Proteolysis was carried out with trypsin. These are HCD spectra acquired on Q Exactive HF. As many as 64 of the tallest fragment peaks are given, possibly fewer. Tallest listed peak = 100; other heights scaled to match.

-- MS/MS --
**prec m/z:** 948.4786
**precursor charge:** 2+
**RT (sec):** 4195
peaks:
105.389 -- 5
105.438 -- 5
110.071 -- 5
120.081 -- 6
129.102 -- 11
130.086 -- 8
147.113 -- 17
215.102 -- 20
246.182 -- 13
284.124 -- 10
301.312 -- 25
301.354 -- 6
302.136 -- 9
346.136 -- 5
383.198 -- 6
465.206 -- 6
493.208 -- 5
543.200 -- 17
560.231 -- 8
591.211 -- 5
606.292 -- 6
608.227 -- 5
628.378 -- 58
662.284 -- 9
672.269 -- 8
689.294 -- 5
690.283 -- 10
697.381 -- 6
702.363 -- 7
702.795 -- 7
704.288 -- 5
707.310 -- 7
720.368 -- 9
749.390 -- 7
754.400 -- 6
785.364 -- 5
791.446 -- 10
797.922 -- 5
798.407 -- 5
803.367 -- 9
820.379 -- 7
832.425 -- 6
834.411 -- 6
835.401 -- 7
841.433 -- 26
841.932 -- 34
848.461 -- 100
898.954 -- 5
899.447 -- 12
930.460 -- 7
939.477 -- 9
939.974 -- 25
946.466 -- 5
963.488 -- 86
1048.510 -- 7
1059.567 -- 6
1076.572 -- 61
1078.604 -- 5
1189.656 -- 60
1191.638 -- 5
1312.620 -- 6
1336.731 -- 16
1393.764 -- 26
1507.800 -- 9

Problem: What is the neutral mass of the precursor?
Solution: 1894.943 Da, obtained as 2 × (m/z − 1.00728).

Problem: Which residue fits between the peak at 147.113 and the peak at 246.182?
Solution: Taking the difference yields 99.069, in agreement with valine (V), residue mass 99.068.

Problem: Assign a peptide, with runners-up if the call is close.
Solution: VDSSNGFLIDGYPREVK, 0.99

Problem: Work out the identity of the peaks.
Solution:
* 848.461 = y7
* 963.488 = y8
* 1076.572 = y9
* 1189.656 = y10
* 628.378 = y5
* 841.932 = y15++ isotope
* 1393.764 = y12
* 841.433 = y15++
* 939.974 = precursor-NH3++
* 215.102 = b2
* 543.200 = b6-NH3
* 147.113 = y1
* 1336.731 = y11
* 246.182 = y2
* 129.102 = y1-H2O
* 690.283 = b7-NH3
* 791.446 = y6
* 284.124 = b3-H2O
* 939.477 = precursor-H2O++
* 1507.800 = y13
* 803.367 = b8-NH3
* 302.136 = b3
* 130.086 = y1-NH3
* 560.231 = b6
* 1048.510 = b10
* 707.310 = b7
* 820.379 = b8
* 754.400 = y13++
* 120.081 = Imm-F
* 832.425 = y15-H2O++
* 697.381 = y12++
* 1059.567 = y9-NH3
* 946.466 = y8-NH3
* 689.294 = b7-H2O
* 898.954 = y16++
* 797.922 = y14++
* 346.136 = int(SSNG)